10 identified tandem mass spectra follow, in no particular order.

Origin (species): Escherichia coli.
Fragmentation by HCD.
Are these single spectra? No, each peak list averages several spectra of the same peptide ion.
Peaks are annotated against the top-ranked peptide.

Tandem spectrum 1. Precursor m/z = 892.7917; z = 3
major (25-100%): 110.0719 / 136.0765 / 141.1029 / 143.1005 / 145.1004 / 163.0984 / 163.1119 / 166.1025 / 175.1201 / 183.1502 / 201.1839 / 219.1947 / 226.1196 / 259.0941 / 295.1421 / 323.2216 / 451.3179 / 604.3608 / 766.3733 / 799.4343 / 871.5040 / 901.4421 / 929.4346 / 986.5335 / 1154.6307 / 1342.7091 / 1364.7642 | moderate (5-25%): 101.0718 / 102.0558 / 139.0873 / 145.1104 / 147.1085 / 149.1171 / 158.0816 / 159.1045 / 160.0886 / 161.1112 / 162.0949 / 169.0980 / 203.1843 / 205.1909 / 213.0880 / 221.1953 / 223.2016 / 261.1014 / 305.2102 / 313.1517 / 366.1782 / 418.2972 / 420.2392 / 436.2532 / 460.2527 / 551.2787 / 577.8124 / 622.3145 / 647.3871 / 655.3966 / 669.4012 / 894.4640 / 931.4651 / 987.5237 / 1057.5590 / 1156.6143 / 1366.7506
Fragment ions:
175.1201	y1 +R
871.5040	y7
986.5335	y8 +N[+0.9840]
1057.5590	y9 +A
1154.6307	y10 +P
577.8124	y10^2
1364.7642	y12 +PL
436.2532	b1 +[+304.2054]-M
551.2787	b2 +D
622.3145	b3 +A
766.3733	b5 +SG
929.4346	b6 +Y
901.4421	a6
295.1421	int PQS-H2O
313.1517	int PQS
101.0718	imm(Q)
102.0558	imm(E)
136.0765	imm(Y)
305.2102	cleaved tag
987.5237	y8 M+1
Sequence: [+304.2054]-MDASGYPQSAPLPAN[+0.9840]NVLQIER 0.95
Modified residues: an iTRAQ 8-plex tag on the N-terminus and deamidation on N15
Matched intensity: 35%
Taxon: Escherichia coli

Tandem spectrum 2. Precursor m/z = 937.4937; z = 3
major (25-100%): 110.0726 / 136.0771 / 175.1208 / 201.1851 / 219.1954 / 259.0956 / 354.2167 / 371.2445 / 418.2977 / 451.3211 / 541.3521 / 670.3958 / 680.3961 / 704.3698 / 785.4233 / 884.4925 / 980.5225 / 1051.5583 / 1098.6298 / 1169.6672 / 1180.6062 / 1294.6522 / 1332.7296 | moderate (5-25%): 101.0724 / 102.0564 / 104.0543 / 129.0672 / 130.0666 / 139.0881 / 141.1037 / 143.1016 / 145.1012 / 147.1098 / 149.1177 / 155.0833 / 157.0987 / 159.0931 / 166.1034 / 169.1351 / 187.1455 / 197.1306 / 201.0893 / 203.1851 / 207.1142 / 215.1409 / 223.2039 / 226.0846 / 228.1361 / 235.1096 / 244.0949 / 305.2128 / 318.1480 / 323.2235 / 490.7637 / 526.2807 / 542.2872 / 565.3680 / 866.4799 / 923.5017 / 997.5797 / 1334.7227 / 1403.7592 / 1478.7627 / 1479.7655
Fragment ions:
175.1208	y1 +R
371.2445	y3 +PV
541.3521	y5 +GI
670.3958	y6 +E
785.4233	y7 +D
884.4925	y8 +V
997.5797	y9 +L
1098.6298	y10 +T
1169.6672	y11 +A
1332.7296	y12 +Y
1403.7592	y13 +A
418.2977	b1 +[+304.2054]-L
565.3680	b2 +F
680.3961	b3 +D
866.4799	b4 +W
923.5017	b5 +G
980.5225	b6 +G
1051.5583	b7 +A
1180.6062	b8 +E
1294.6522	b9 +N
1478.7627	b11 +LA
354.2167	y3-NH3
101.0724	int GA-CO
129.0672	int GA
169.1351	int PV-CO
187.1455	int TL-CO
197.1306	int PV
201.0893	int AE
207.1142	int AY-CO
215.1409	int TL
226.0846	int EN-H2O
228.1361	int NL
235.1096	int AY
244.0949	int EN
102.0564	imm(E)
136.0771	imm(Y)
159.0931	imm(W)
305.2128	cleaved tag
1479.7655	b11 M+1
Sequence: [+304.2054]-LFDWGGAENLAYATLVDEGIPVR 0.99
Modified residues: an iTRAQ 8-plex tag on the N-terminus
Matched intensity: 69%
Taxon: Escherichia coli

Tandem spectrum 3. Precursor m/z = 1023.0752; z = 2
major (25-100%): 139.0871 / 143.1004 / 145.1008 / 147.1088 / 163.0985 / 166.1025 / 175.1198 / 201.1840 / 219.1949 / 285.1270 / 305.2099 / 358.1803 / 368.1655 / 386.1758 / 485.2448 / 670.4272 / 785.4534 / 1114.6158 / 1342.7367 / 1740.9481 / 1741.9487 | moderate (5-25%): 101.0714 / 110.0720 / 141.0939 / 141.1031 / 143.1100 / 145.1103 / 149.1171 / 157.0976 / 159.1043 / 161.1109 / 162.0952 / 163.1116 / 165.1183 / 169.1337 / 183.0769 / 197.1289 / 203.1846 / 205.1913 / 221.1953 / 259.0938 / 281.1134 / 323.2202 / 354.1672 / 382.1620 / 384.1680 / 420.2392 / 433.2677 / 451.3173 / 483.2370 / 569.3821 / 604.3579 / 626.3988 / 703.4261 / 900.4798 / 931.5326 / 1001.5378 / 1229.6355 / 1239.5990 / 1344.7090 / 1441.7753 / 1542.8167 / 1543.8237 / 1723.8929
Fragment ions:
175.1198	y1 +R
569.3821	y5
670.4272	y6 +T
785.4534	y7 +D
900.4798	y8 +D
1001.5378	y9 +T
1114.6158	y10 +L
1229.6355	y11 +D
1342.7367	y12 +I
1441.7753	y13 +V
1542.8167	y14 +T
604.3579	b3 +[+304.2054]-PTT
703.4261	b4 +V
931.5326	b6 +ID
305.2099	cleaved tag
1543.8237	y14 M+1
Sequence: [+304.2054]-PTTVIDLTDDTPVVVR 0.99
Modified residues: an iTRAQ 8-plex tag on the N-terminus
Matched intensity: 29%
Taxon: Escherichia coli

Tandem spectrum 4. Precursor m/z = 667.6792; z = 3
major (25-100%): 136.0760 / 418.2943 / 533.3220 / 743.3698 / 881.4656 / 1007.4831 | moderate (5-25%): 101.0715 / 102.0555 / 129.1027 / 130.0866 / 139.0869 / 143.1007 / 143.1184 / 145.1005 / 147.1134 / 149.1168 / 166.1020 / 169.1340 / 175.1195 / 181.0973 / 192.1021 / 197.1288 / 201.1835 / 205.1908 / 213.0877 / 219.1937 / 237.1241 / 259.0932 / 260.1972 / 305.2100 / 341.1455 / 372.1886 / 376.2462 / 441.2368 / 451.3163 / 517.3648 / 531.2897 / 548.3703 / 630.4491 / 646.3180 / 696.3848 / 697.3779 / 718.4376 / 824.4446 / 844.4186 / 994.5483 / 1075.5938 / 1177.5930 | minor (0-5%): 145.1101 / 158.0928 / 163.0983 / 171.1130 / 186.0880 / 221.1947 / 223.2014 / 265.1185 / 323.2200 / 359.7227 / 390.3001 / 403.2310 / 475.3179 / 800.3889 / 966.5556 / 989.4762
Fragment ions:
175.1195	y1 +R
403.2310	y3 +VE
531.2897	y4 +Q
646.3180	y5 +D
743.3698	y6 +P
372.1886	y6^2
844.4186	y7 +T
1007.4831	y8 +Y
1177.5930	y10 +GI
418.2943	b1 +[+304.2054]-L
533.3220	b2 +D
696.3848	b3 +Y
824.4446	b4 +Q
881.4656	b5 +G
994.5483	b6 +I
158.0928	y1-NH3
989.4762	y8-H2O
390.3001	a1
966.5556	a6
143.1184	int GI-CO
171.1130	int GI
186.0880	int QG
213.0877	int PD
237.1241	int YT-CO
265.1185	int YT
341.1455	int PDQ
101.0715	imm(Q)
102.0555	imm(E)
136.0760	imm(Y)
305.2100	cleaved tag
697.3779	b3 M+1
Sequence: [+304.2054]-LDYQGIYTPDQVER 0.99
Modified residues: an iTRAQ 8-plex tag on the N-terminus
Matched intensity: 67%
Taxon: Escherichia coli

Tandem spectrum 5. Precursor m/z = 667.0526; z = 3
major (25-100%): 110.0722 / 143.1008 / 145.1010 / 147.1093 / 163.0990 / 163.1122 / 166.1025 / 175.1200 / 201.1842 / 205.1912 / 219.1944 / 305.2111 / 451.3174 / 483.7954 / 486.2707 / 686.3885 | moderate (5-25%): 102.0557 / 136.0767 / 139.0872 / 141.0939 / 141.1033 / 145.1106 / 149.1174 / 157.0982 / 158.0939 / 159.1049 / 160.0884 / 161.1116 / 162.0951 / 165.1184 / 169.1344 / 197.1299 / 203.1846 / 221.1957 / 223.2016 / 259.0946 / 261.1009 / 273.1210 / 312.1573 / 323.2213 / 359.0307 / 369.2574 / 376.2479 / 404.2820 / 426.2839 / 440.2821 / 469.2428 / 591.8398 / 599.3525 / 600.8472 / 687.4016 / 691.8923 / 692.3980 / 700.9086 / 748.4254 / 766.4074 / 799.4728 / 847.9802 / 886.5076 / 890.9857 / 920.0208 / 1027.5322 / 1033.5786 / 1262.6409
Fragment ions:
175.1200	y1 +R
486.2707	y4 +PVD
599.3525	y5 +L
686.3885	y6 +S
799.4728	y7 +I
886.5076	y8 +S
1033.5786	y9 +F
1262.6409	y11 +ND
369.2574	b1^2 +[+304.2054]-K[+304.2054]
426.2839	b2^2 +N
483.7954	b3^2 +D
600.8472	b5^2 +FS
700.9086	b7^2 +IS
158.0939	y1-NH3
273.1210	y2-NH3
469.2428	y4-NH3
591.8398	b5-H2O^2
691.8923	b7-H2O^2
692.3980	b7-NH3^2
312.1573	int PVD
305.2111	cleaved tag
687.4016	y6 M+1
Sequence: [+304.2054]-K[+304.2054]NDFSISLPVDR 0.99
Modified residues: an iTRAQ 8-plex tag on the N-terminus and an iTRAQ 8-plex tag on K1
Matched intensity: 33%
Taxon: Escherichia coli

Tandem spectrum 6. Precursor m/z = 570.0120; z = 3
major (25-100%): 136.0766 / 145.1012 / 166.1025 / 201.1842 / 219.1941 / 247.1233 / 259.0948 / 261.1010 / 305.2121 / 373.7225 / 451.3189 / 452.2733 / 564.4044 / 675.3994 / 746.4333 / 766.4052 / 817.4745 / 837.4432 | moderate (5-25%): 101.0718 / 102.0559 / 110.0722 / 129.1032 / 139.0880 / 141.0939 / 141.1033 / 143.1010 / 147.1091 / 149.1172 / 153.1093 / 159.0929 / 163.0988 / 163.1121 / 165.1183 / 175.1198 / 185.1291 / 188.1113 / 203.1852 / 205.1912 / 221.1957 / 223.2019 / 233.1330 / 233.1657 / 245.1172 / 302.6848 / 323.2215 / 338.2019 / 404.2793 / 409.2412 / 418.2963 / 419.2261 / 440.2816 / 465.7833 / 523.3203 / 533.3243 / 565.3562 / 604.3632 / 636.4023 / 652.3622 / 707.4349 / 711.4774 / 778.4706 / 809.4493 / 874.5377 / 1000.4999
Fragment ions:
451.3189	y1 +K[+304.2054]
565.3562	y2 +N
636.4023	y3 +A
707.4349	y4 +A
778.4706	y5 +A
418.2963	b1 +[+304.2054]-L
533.3243	b2 +D
604.3632	b3 +A
675.3994	b4 +A
746.4333	b5 +A
817.4745	b6 +A
874.5377	y6-NH3
305.2121	cleaved tag
Sequence: [+304.2054]-LDAAAALAAANK[+304.2054] 0.99
Modified residues: an iTRAQ 8-plex tag on the N-terminus and an iTRAQ 8-plex tag on K12
Matched intensity: 25%
Taxon: Escherichia coli

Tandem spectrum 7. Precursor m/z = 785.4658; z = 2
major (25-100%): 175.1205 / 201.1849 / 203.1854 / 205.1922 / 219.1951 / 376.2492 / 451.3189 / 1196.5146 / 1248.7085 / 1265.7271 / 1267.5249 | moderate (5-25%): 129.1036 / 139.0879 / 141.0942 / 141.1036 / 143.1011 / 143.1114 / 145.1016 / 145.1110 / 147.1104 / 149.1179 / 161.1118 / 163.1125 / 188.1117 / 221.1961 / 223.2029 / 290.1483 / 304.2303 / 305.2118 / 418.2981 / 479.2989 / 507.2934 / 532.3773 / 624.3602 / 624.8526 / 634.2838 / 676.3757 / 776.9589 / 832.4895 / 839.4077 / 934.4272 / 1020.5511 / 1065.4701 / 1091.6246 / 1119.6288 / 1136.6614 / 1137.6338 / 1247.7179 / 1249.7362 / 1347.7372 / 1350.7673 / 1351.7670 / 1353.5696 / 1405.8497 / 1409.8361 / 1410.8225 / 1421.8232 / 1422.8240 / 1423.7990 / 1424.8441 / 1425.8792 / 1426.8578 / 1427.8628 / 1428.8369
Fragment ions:
451.3189	y1 +K[+304.2054]
418.2981	b1 +[+304.2054]-L
832.4895	b4 +REE
1020.5511	b6 +MG
1119.6288	b7 +V
532.3773	y2-H2O
1091.6246	a7
776.9589	parent-NH3^2
305.2118	cleaved tag
Sequence: [+304.2054]-LREEMGVK[+304.2054] 0.90
Modified residues: an iTRAQ 8-plex tag on the N-terminus and an iTRAQ 8-plex tag on K8
Matched intensity: 12%
Taxon: Escherichia coli

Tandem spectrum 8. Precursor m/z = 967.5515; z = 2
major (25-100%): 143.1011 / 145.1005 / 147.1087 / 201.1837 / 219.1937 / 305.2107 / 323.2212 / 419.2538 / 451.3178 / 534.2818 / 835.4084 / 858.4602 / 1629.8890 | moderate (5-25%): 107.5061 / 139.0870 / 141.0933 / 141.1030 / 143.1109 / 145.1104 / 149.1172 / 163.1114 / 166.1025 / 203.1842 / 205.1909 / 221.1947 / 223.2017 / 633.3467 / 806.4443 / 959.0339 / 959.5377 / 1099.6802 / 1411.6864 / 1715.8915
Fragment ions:
451.3178	y1 +K[+304.2054]
1099.6802	y4 +SEK[+304.2054]
419.2538	b1 +[+304.2054]-N
534.2818	b2 +D
633.3467	b3 +V
835.4084	b5 +SD
959.0339	parent-NH3^2
305.2107	cleaved tag
959.5377	parent-NH3^2 M+1
Sequence: [+304.2054]-NDVSDSEK[+304.2054]K[+304.2054] 0.99
Modified residues: an iTRAQ 8-plex tag on the N-terminus, an iTRAQ 8-plex tag on K8 and an iTRAQ 8-plex tag on K9
Matched intensity: 32%
Taxon: Escherichia coli

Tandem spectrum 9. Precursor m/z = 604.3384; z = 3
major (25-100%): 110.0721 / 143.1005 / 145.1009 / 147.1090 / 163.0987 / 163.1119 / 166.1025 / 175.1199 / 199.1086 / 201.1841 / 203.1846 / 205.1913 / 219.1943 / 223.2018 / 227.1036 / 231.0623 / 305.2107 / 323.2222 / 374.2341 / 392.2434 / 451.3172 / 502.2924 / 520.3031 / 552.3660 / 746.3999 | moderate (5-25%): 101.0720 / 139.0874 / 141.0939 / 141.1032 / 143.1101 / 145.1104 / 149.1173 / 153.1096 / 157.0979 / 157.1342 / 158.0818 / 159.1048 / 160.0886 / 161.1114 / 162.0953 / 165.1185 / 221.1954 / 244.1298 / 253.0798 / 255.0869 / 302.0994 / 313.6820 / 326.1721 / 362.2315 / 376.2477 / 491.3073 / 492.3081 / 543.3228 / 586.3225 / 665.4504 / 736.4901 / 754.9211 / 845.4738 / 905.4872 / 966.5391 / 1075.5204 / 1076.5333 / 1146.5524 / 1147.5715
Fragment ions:
451.3172	y1 +K[+304.2054]
552.3660	y2 +T
665.4504	y3 +I
736.4901	y4 +A
966.5391	y6 +N[+0.9840]D
392.2434	b1 +[+304.2054]-S
520.3031	b2 +Q
746.3999	b4 +PE
845.4738	b5 +V
1075.5204	b7 +N[+0.9840]D
1146.5524	b8 +A
502.2924	b2-H2O
492.3081	a2
302.0994	int N[+0.9840]DA
326.1721	int PEV
101.0720	imm(Q)
305.2107	cleaved tag
1076.5333	b7 M+1
1147.5715	b8 M+1
Sequence: [+304.2054]-SQPEVN[+0.9840]DAITK[+304.2054] 0.99
Modified residues: an iTRAQ 8-plex tag on the N-terminus, deamidation on N6 and an iTRAQ 8-plex tag on K11
Matched intensity: 32%
Taxon: Escherichia coli

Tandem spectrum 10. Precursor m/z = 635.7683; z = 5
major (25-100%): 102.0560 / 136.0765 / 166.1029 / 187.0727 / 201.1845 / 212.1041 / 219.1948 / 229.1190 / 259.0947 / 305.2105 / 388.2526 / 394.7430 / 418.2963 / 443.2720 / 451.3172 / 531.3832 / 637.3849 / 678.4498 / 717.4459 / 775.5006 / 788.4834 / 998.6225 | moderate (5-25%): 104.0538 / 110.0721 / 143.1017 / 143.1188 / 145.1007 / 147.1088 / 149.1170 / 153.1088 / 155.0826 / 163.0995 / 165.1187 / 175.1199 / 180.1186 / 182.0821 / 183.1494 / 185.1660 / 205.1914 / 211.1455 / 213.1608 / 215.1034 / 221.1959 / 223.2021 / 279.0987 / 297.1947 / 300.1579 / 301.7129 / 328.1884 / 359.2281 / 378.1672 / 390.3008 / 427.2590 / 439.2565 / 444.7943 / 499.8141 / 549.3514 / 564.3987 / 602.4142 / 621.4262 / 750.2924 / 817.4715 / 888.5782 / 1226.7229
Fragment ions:
451.3172	y1 +K[+304.2054]
564.3987	y2 +I
621.4262	y3 +G
678.4498	y4 +G
775.5006	y5 +P
388.2526	y5^2
888.5782	y6 +L
444.7943	y6^2
418.2963	b1 +[+304.2054]-L
531.3832	b2 +L
602.4142	b3 +A
717.4459	b4 +D
788.4834	b5 +A
998.6225	b7 +PL
1226.7229	b9 +VE
390.3008	a1
155.0826	int PG
183.1494	int PL-CO
185.1660	int LV-CO
187.0727	int AD
211.1455	int PL
212.1041	int PGG
213.1608	int LV
215.1034	int DV
229.1190	int VE
279.0987	int YD
300.1579	int LAD
328.1884	int VEV
378.1672	int YDV
427.2590	int DVIV
439.2565	int PLVE
102.0560	imm(E)
136.0765	imm(Y)
305.2105	cleaved tag
Sequence: [+304.2054]-LLADAPLVEVADGEYDVIVLPGGIK[+304.2054] 0.99
Modified residues: an iTRAQ 8-plex tag on the N-terminus and an iTRAQ 8-plex tag on K25
Matched intensity: 68%
Taxon: Escherichia coli